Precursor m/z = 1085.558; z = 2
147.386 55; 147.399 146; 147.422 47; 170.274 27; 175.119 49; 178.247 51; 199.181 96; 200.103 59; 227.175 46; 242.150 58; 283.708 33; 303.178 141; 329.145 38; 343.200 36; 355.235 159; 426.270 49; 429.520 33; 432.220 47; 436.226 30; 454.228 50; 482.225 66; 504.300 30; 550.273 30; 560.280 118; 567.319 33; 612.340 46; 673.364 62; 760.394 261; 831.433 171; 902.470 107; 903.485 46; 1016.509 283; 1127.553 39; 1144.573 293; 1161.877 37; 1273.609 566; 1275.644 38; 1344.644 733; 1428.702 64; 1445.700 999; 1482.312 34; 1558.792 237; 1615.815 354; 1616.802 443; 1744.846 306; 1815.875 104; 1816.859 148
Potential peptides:
* LLQAEGLTAEQNAASLQEQR (99%)
Bonds covered: 18 of 19; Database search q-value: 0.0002; Measured neutral mass: 2169.101 Da; Residues whose order the peaks leave open: none
Marked peaks: 1445.70 = y13 | 1344.64 = y12 | 1273.61 = y11 | 1615.82 = y15 | 1744.85 = y16 | 1144.57 = y10 | 1016.51 = y9 | 760.39 = y6 | 1558.79 = y14 | 831.43 = y7 | 355.24 = b3 | 303.18 = y2 | 560.28 = y4 | 902.47 = y8 | 1815.88 = y17 | 199.18 = a2 | 673.36 = y5 | 200.10 = QA internal | 242.15 = LQ internal | 426.27 = b4 | 175.12 = y1 | 432.22 = y3 | 612.34 = b6 | 227.18 = b2 | 1127.55 = y10-NH3 | 329.15 = QAE internal | 343.20 = GLTA internal

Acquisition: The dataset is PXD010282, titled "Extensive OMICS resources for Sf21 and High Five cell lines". The study's record names Spodoptera frugiperda and Trichoplusia ni. Conditions of this sample: strain: High Five; material: cells; extract: tryptic peptides, high pH reversed-phase prefractionated; method: MaxQuant Andromeda peak list, HCD FTMS. Digestion was done with trypsin. Note that fragments of known charge are reported as if singly charged.